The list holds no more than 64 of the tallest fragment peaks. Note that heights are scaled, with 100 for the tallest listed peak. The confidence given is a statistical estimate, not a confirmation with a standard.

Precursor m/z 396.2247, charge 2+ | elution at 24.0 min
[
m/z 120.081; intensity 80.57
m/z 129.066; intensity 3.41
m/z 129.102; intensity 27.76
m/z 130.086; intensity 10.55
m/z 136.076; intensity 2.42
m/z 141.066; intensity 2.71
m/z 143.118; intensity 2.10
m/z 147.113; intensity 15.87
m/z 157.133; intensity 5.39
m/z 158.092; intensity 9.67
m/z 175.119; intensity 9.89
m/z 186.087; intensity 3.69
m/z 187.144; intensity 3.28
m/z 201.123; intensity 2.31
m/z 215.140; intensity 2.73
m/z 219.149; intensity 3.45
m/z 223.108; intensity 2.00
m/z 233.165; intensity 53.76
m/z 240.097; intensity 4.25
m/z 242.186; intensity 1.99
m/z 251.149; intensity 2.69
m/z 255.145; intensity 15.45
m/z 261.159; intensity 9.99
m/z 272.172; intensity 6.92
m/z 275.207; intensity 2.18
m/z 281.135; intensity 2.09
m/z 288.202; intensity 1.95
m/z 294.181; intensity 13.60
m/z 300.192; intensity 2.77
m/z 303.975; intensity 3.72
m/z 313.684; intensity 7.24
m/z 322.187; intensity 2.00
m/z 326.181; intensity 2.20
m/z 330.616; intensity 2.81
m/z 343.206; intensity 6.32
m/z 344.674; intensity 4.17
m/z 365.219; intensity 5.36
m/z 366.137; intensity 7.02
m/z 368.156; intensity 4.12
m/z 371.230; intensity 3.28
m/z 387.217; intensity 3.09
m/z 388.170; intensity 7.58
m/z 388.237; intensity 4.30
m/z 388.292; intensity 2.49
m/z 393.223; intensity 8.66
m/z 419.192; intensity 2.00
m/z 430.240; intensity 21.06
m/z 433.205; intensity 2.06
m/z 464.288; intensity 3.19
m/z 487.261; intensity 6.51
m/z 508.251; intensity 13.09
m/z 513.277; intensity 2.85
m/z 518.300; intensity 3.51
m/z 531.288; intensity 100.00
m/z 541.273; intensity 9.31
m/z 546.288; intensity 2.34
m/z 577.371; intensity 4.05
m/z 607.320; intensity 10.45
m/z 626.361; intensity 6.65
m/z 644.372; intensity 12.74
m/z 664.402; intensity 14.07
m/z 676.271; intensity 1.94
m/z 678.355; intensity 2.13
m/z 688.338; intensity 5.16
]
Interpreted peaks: {"175.119": "y1", "272.172": "y2", "343.206": "y3", "430.240": "y4", "531.288": "y5", "644.372": "y6", "261.159": "b2", "158.092": "y1-NH3", "255.145": "y2-NH3", "326.181": "y3-NH3", "513.277": "y5-H2O", "626.361": "y6-H2O", "313.684": "y6-H2O 2+", "233.165": "a2", "387.217": "parent-H2O 2+", "187.144": "internal LT-CO", "215.140": "internal LT", "120.081": "imm(F)"}
Possible sequences:
  FLTSAPR (near certain, 99%)
PTMs: none
Precursor mass error: +1.4 ppm
From protein: Uncharacterized protein CXorf49 (CXorf49, A8MYA2)
Location: 258-264
Taxon: Homo sapiens
Precursor neutral mass: 790.435 Da
Residues the ladder does not order: none

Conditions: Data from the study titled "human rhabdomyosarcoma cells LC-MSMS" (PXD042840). Biological source: Homo sapiens. The sample: run type: blank. Proteolysis: trypsin. Spectra were recorded on Q Exactive HF using HCD fragmentation.